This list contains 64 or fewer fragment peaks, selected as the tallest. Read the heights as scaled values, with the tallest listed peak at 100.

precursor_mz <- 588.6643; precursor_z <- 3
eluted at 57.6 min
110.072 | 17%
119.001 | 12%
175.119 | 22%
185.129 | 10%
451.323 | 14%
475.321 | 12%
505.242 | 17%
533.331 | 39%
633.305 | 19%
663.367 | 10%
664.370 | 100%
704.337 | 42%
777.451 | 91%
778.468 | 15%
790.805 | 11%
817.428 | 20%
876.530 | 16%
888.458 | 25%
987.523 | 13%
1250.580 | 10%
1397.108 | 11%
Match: (tmtpro)-LDMLVALAQSNER
Reliability: confident, 99%
Close rivals: n/a
Modified residues: a TMTpro tag on the N-terminus
Calculated monoisotopic mass: 1762.9572 Da
Backbone bonds with an ion: 9 of 12
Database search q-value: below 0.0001
Protein match: Rhomboid-related protein 1 (Rhbdl1, Q8VC82)
Protein positions: 44-56
Species: Mus musculus
Residues whose order the peaks leave open: L1-D2, S10-E12
Ions assigned: y1 (175.119), y4 (505.242), y5 (633.305), y6 (704.337), y7 (817.428), y8 (888.458), y9 (987.523), b2 (533.331), b3 (664.370), b4 (777.451), b5 (876.530), int(AL) (185.129)

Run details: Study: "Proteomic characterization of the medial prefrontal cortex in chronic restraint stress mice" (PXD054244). The analysed material came from Mus musculus. Recorded for this sample: material: medial prefrontal cortex. The proteins had been digested by trypsin. The mass spectrometer used for acquisition was Orbitrap Fusion Lumos.